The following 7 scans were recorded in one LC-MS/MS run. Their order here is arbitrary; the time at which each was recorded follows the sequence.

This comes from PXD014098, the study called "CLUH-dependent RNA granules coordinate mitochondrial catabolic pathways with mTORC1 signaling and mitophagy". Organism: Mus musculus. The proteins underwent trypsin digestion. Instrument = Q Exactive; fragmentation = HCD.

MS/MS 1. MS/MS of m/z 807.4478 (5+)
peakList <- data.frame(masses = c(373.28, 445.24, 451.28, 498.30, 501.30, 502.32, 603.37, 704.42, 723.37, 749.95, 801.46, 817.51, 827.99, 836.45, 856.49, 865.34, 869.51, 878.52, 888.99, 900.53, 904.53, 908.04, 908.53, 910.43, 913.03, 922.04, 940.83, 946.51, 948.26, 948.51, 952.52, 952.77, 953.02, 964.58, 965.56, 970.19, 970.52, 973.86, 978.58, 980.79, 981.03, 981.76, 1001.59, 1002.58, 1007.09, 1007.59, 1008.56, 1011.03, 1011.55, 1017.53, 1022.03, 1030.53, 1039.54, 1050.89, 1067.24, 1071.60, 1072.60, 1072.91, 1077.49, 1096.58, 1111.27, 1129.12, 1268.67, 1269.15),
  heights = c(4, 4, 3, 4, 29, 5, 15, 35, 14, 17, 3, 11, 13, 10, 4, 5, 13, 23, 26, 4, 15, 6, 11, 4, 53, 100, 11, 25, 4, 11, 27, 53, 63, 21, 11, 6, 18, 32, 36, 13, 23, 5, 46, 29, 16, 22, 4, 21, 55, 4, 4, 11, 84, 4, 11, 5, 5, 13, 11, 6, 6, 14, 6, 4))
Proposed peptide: ILFRPVASQLPRIYTSIGEDYDERVLPSITTEILK
Match confidence: almost certain, 99%
Peaks accounted for:
373.28 y3
498.30 internal ERVL
501.30 y9^2+
502.32 y4
603.37 y5
704.42 y6
749.95 y13^2+
817.51 y7
827.99 b14^2+
869.51 b15-H2O^2+
878.52 b15^2+
888.99 y15^2+
904.53 y8
913.03 b16-H2O^2+
922.04 b16^2+
940.83 b24^3+
946.51 y16^2+
970.19 y25^3+
970.52 y25^3+ isotope
973.86 b25^3+
978.58 b17^2+
1001.59 y9
1007.09 b18^2+
1007.59 b18^2+ isotope
1011.03 y17^2+
1011.55 b26^3+
1030.53 y18-H2O^2+
1039.54 y18^2+
1071.60 b19^2+
1072.91 b28^3+
1129.12 b20^2+
Elution time: 219.7 minutes

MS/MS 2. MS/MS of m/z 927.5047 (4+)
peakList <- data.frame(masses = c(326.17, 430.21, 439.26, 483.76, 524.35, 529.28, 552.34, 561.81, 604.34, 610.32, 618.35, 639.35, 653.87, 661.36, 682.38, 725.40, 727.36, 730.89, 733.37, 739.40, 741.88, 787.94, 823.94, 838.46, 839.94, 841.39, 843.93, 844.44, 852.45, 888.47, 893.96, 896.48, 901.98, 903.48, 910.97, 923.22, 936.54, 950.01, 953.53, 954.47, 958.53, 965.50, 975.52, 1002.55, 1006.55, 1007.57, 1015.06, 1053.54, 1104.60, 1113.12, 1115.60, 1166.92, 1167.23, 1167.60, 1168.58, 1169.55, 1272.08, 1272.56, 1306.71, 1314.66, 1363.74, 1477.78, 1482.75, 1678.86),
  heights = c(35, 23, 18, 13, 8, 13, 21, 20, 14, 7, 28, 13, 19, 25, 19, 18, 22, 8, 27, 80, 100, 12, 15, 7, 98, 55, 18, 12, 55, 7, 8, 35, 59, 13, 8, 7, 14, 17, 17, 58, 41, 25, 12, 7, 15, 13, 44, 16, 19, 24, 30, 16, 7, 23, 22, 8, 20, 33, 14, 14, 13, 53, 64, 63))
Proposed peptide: GVPLYRHIADLAGNPEVILPVPAFNVINGGSHAGNK
Match confidence: almost certain, 99%
Peaks accounted for:
326.17 internal PEV
430.21 internal PAFN
439.26 internal PEVI
529.28 internal PAFNV
552.34 internal PEVIL
561.81 b10^2+
618.35 b11^2+
639.35 b18^3+
653.87 b12^2+
682.38 b13^2+
727.36 y8
730.89 b14-NH3^2+
733.37 y15-NH3^2+
739.40 b14^2+
741.88 y15^2+
787.94 b15^2+
839.94 y17^2+
841.39 y9
843.93 b16-NH3^2+
852.45 b16^2+
896.48 y18^2+
901.98 b17^2+
936.54 b8
950.01 b18-NH3^2+
954.47 y10
958.53 b18^2+
1002.55 y20^2+
1006.55 b19-NH3^2+
1007.57 b9
1015.06 b19^2+
1053.54 y11
1104.60 b10-H2O
1113.12 b21^2+
1115.60 y22^2+
1167.60 y12
1306.71 b12
1314.66 y13
1363.74 b13
1477.78 b14
1482.75 y15
1678.86 y17
Elution time: 205.1 minutes

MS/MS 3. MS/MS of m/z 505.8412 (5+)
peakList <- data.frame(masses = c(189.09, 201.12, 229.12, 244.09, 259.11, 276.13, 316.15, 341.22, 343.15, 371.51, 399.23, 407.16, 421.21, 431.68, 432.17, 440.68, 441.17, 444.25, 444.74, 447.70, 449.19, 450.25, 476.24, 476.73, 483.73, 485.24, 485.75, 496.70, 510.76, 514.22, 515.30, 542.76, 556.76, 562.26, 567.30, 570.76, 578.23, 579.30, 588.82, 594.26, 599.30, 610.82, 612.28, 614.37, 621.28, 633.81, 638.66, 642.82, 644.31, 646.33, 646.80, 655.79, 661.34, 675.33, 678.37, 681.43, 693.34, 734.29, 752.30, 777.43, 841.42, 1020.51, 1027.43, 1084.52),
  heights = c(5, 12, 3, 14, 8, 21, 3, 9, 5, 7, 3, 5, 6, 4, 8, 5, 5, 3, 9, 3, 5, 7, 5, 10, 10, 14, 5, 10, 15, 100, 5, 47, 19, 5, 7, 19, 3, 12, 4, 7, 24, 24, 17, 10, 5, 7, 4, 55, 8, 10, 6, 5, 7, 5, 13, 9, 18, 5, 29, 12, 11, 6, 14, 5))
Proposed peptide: FQSSHHSTDITSLDQYVERM[Oxidation]K
Match confidence: almost certain, 99%
Peaks accounted for:
189.09 internal ST
201.12 internal SL
229.12 internal DI
244.09 internal DQ
259.11 b2-NH3
276.13 b2
316.15 internal SLD
343.15 b9^3+
407.16 internal DQY
421.21 y6^2+
441.17 internal HSTD
447.70 b8-H2O^2+
449.19 internal SSHH
450.25 y3
476.24 y7-H2O^2+
476.73 y7-NH3^2+
510.76 y8-CH4SO^2+
514.22 b9^2+
515.30 y4-CH4SO
542.76 y8^2+
562.26 b15^3+
567.30 y9-CH4SO^2+
570.76 b10^2+
579.30 y4
599.30 y9^2+
610.82 y10-CH4SO^2+
612.28 b11-H2O^2+
614.37 y5-CH4SO
621.28 b11^2+
633.81 y10-H2O^2+
642.82 y10^2+
655.79 b12-H2O^2+
661.34 y5-NH3
678.37 y5
693.34 y11^2+
777.43 y6-CH4SO
841.42 y6
1020.51 y8-CH4SO
1027.43 b9
1084.52 y8
Elution time: 91.7 minutes

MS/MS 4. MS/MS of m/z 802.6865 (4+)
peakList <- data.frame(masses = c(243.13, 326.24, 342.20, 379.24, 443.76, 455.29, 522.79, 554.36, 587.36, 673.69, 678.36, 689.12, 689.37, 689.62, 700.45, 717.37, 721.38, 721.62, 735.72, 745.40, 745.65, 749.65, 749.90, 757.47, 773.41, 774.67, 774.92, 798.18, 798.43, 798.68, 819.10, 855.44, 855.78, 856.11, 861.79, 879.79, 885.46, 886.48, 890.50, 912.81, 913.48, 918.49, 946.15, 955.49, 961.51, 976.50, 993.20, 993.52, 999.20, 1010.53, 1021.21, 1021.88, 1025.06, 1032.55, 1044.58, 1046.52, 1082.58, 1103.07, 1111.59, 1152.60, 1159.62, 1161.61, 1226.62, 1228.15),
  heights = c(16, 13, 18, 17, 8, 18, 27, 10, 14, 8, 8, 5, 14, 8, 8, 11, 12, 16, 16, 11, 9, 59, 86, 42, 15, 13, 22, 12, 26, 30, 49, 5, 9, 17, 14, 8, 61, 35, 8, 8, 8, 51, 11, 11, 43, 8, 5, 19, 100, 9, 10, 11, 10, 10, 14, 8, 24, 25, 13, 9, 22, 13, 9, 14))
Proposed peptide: LVLEVAQHLGESTVRTIAMDGTEGLVRGQK
Match confidence: almost certain, 99%
Peaks accounted for:
243.13 internal LE
326.24 b3
342.20 internal VLE
379.24 y7^2+
443.76 y8^2+
455.29 b4
522.79 y10^2+
554.36 b5
587.36 y5
673.69 y19^3+
689.37 b13^2+
700.45 y6
721.38 y27^4+
721.62 y27^4+ isotope
735.72 y21^3+
749.65 y28^4+
749.90 y28^4+ isotope
757.47 y7
773.41 y22^3+
798.18 parent-H2O^4+
798.43 parent-NH3^4+
798.68 parent-NH3^4+ isotope
819.10 y23^3+
861.79 y24^3+
885.46 y25^3+
890.50 b8
918.49 y26^3+
961.51 y27^3+
999.20 y28^3+
1021.21 b29^3+
1025.06 b19^2+
1044.58 y10
1082.58 b20^2+
1103.07 y21^2+
1152.60 b22-H2O^2+
1159.62 y11
1161.61 b22^2+
1228.15 y23^2+
Elution time: 186.6 minutes

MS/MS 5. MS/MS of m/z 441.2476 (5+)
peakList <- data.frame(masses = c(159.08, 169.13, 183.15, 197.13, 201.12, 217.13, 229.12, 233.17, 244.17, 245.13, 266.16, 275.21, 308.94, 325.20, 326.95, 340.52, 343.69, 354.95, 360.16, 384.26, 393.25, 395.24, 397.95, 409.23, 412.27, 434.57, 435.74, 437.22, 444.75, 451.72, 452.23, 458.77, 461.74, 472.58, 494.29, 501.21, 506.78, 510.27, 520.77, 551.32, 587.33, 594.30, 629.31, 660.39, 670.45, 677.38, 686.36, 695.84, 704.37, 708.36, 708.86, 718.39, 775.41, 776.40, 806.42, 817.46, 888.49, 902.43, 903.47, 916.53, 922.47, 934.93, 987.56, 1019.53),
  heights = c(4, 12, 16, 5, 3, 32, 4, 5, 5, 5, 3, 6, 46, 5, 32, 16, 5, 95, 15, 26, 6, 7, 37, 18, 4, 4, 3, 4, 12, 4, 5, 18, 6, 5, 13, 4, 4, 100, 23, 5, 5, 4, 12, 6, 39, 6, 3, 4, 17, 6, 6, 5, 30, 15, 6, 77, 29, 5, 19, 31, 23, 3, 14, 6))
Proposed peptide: VAFRETIVAPVPFDFTHKK
Match confidence: almost certain, 99%
Peaks accounted for:
169.13 internal PV-CO
197.13 internal PV
217.13 internal PF-CO
245.13 internal PF
266.16 internal HK
275.21 y2
340.52 y8^3+
343.69 b6-H2O^2+
360.16 internal PFD
395.24 y3-NH3
409.23 b7^2+
412.27 y3
458.77 b8^2+
461.74 y7^2+
494.29 b9^2+
510.27 y8^2+
660.39 y5
686.36 b6-H2O
704.37 b6
775.41 y6
817.46 b7
916.53 b8
922.47 y7
987.56 b9
1019.53 y8
Elution time: 140.7 minutes

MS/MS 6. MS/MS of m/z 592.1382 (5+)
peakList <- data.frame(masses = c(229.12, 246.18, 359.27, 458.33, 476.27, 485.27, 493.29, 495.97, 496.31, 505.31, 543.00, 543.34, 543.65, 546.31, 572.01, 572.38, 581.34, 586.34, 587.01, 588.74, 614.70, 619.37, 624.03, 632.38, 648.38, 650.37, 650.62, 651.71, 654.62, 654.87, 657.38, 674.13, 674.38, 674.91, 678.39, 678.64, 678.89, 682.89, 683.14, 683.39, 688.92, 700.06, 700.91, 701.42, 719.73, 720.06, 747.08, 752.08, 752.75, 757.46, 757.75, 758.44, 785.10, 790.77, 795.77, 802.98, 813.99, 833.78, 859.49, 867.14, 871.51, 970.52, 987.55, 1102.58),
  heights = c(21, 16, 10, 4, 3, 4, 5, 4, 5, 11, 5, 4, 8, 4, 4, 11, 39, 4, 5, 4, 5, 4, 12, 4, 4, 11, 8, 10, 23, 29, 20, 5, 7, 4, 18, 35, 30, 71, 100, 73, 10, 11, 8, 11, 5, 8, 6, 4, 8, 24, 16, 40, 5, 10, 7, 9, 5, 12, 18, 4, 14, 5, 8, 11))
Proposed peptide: DILGDRVKLERPVIHIDQTGENVIVK
Match confidence: almost certain, 99%
Peaks accounted for:
229.12 b2
246.18 y2
359.27 y3
458.33 y4
485.27 y9-H2O^2+
572.38 y5
581.34 b15^3+
588.74 parent-NH3^5+
648.38 b11^2+
657.38 b17^3+
700.06 b18^3+
701.42 y6
752.75 b20^3+
758.44 y7
795.77 b21^3+
802.98 b14^2+
833.78 b22^3+
859.49 y8
871.51 b15^2+
970.52 y9-NH3
987.55 y9
1102.58 y10
Elution time: 138.1 minutes

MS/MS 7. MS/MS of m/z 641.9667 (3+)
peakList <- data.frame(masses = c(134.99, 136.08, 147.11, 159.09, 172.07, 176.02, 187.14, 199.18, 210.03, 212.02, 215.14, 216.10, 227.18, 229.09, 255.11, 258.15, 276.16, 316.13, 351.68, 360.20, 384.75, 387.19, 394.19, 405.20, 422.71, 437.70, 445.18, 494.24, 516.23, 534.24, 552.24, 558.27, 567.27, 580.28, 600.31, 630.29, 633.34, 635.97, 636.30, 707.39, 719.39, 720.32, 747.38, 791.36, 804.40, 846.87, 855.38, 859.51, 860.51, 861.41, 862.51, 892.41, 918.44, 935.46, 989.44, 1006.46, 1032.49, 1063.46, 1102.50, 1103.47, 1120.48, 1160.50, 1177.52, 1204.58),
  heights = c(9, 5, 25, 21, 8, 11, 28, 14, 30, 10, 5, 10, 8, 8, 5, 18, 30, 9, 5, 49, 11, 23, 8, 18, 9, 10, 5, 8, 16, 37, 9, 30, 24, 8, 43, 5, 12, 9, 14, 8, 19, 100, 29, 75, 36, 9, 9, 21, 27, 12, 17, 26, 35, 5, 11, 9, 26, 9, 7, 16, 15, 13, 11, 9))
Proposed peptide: TIRDNFGGGNTAWEEEK
Match confidence: almost certain, 99%
Peaks accounted for:
147.11 y1
159.09 immonium W
172.07 internal GN
187.14 a2
215.14 b2
216.10 internal NT
229.09 internal GGN
258.15 y2-H2O
276.16 y2
316.13 internal WE
387.19 y3-H2O
394.19 b7-NH3^2+
405.20 y3
422.71 b8-NH3^2+
437.70 y7-H2O^2+
516.23 y4-H2O
534.24 y4
552.24 y10-NH3^2+
558.27 b11-H2O^2+
567.27 b11^2+
600.31 b5
635.97 parent-H2O^3+
636.30 parent-NH3^3+
719.39 a6
720.32 y5
747.38 b6
791.36 y6
804.40 b7
846.87 y15-NH3^2+
855.38 y15^2+
892.41 y7
918.44 b9
989.44 y8-NH3
1006.46 y8
1032.49 b10
1063.46 y9
1102.50 y10-H2O
1103.47 y10-NH3
1120.48 y10
1160.50 y11-NH3
1177.52 y11
1204.58 b12
Elution time: 79.5 minutes